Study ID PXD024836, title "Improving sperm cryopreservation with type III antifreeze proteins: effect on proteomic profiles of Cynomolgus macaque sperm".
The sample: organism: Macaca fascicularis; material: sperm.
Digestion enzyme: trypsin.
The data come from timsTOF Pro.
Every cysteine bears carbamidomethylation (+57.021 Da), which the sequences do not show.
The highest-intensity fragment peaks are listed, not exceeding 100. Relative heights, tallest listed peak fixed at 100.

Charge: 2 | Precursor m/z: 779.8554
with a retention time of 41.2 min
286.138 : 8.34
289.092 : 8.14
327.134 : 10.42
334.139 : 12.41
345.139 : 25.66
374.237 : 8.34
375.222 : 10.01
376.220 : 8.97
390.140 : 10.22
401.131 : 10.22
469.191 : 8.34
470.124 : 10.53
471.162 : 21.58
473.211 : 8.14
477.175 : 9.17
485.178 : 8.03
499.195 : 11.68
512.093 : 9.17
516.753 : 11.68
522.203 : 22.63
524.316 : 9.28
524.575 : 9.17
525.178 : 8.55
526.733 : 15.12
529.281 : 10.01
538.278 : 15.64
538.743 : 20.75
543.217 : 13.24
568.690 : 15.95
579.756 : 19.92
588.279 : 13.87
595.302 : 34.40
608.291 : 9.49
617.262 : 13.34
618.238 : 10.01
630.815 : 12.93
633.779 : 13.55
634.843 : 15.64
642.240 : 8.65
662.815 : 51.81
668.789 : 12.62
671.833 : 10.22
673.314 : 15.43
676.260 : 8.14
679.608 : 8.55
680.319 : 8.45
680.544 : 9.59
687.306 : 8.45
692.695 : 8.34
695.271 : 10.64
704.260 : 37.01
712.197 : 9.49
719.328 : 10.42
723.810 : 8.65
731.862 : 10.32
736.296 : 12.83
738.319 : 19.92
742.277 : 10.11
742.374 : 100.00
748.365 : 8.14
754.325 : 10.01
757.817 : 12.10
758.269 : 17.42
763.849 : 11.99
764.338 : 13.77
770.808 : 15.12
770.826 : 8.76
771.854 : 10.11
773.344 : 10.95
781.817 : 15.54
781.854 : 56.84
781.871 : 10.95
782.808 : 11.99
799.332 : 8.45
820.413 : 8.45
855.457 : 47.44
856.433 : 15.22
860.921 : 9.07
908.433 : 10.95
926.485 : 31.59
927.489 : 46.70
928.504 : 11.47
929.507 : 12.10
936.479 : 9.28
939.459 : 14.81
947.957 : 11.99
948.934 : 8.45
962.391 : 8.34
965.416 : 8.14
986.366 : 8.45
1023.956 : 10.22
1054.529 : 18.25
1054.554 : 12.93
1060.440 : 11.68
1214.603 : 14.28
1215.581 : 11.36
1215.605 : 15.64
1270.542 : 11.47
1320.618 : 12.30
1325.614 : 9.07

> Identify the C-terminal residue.
Lysine (K).

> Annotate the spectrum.
375.22  y3 +EVK
538.28  y4 +Y
595.30  y5 +G
742.37  y6 +F
855.46  y7 +L
926.49  y8 +A
1054.55  y9 +Q
1214.60  y10 +C
671.83  y11++ +Q
345.14  b3 +DTQ
704.26  b6 +CQA
1325.61  y11-NH3
662.82  y11-H2O++
327.13  b3-H2O
799.33  b7-H2O
390.14  internal TQC
1215.61  y10 M+1

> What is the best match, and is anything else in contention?
DTQCQALFGYEVK (99%)

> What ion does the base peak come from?
m/z 742.374 is y6: the last 6 residues (FGYEVK), charge 1+.